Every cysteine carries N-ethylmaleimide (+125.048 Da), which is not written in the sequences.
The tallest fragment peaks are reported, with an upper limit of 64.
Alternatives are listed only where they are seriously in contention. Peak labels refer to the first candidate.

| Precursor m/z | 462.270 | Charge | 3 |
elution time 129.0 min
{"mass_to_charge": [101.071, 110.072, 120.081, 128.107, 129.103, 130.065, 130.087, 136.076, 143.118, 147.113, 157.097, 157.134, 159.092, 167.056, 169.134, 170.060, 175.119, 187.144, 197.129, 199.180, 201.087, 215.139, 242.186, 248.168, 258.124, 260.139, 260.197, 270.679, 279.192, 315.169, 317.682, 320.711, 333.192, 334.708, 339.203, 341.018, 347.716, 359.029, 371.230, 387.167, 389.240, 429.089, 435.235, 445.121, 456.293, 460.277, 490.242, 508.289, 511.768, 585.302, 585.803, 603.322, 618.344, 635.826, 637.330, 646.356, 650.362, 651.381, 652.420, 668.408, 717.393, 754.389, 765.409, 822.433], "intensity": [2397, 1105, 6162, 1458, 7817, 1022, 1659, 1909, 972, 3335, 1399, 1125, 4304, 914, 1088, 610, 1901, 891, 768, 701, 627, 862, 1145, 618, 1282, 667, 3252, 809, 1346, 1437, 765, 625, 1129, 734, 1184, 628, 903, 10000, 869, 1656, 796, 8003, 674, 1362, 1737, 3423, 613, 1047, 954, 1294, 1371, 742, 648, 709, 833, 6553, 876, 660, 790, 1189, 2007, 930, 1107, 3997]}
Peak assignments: 147.113 y1, 260.197 y2, 389.240 y3, 460.277 y4, 646.356 y5, 717.393 y6, 242.186 b2, 270.679 b5(2+), 668.408 b6, 334.708 b6(2+), 129.103 y1-H2O, 130.087 y1-NH3, 371.230 y3-H2O, 315.169 y5-NH3(2+), 651.381 b6-NH3, 387.167 internal WAE, 101.071 immonium Q, 159.092 immonium W
Peptide: LKALNQAWAELK (prob. 0.99)
Matched intensity: 39%
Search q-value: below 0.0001

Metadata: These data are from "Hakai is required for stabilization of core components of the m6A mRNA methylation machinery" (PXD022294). Species of origin: Drosophila melanogaster. The sample: strain: S2R+; material: cells; genotype: control knockdown (lacZ dsRNA). The protein sample was treated with trypsin for digestion. Instrument: Q Exactive Plus (fragmentation by HCD).